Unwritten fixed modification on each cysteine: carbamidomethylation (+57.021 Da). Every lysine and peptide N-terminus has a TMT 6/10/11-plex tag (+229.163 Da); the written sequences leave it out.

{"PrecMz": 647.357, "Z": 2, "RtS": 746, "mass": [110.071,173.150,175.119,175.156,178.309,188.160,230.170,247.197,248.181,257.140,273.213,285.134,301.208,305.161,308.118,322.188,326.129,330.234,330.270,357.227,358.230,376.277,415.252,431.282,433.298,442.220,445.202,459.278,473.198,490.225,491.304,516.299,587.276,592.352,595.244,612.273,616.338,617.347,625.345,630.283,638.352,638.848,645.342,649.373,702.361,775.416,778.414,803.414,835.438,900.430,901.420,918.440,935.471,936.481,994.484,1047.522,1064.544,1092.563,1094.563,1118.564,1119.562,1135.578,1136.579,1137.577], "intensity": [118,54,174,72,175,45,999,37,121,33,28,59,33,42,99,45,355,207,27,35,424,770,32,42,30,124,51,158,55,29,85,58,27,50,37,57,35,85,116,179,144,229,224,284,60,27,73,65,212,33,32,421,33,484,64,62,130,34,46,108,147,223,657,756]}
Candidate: QTGEGTDK (confident, 99%)
Mods: only the fixed ones | Chemical formula: C48[13C]8H94N12[15N]2O20 | Theoretical neutral mass: 1292.6978 Da | Explained intensity: 53% | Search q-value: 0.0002 | Protein: WD-40 repeat-containing protein MSI4 (MSI4, O22607) | Precursor neutral mass: 1292.699 Da
Ions assigned:
230.170: tag ion
376.277: y1
936.481: y7
358.230: b1
918.440: b7
649.373: y4
638.848: p-NH3 2+
645.342: b4
835.438: y6
330.234: a1
459.278: b2
638.352: p-H2O 2+
491.304: y2
617.347: a4
778.414: y5
803.414: b6
702.361: b5
516.299: b3
592.352: y3
431.282: a2
900.430: b7-H2O
901.420: b7-NH3
775.416: a6

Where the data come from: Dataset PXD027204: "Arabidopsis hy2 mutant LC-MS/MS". Sampled organism(s): Arabidopsis thaliana. The sample: strain: Col-4; material: seedlings; genotype: wild type; medium: half-strength Murashige and Skoog, 1% sucrose, agar; fraction: 5. Protease used: trypsin. These are HCD spectra acquired on Orbitrap Fusion Lumos.